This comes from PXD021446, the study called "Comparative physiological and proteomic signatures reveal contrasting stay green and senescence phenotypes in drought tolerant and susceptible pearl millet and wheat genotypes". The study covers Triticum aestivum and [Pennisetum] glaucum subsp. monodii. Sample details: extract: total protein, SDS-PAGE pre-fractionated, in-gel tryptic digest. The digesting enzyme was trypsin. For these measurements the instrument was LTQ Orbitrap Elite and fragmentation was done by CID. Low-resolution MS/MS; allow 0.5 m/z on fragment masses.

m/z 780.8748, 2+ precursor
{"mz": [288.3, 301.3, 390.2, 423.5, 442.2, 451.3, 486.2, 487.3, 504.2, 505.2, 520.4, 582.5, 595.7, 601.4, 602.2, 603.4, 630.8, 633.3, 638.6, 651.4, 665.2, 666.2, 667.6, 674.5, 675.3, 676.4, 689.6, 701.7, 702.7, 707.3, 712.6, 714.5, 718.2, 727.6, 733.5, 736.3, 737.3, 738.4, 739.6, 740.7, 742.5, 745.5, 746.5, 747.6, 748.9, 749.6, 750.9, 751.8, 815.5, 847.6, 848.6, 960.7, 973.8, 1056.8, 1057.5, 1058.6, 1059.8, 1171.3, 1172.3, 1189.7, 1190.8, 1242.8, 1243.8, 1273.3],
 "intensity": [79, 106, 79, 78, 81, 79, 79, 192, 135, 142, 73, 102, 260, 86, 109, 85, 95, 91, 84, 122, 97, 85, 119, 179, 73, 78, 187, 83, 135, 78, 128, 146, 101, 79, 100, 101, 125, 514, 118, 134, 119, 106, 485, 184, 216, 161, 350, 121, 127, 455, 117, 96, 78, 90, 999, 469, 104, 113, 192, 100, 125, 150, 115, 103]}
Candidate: M(ox)GNANPLTGSQGEIR [0.99]
Mods: oxidation on M1; Calculated mass: 1559.7362 Da; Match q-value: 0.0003; Observed mass: 1559.735 Da; Stretches of unproven order: G2-N3, Q11-E13, I14-R15
Matched peaks: 288.3 = y2; 301.3 = b3-H2O; 390.2 = b4; 486.2 = b5-H2O; 487.3 = b5-NH3; 504.2 = b5; 520.4 = y10-H2O++; 601.4 = b6; 602.2 = y5; 689.6 = y6; 707.3 = y14++; 714.5 = b7; 746.5 = y7; 747.6 = y7 iso1; 815.5 = b8; 847.6 = y8; 848.6 = y8 iso1; 960.7 = y9; 1057.5 = y10; 1058.6 = y10 iso1; 1242.8 = y12; 1243.8 = y12 iso1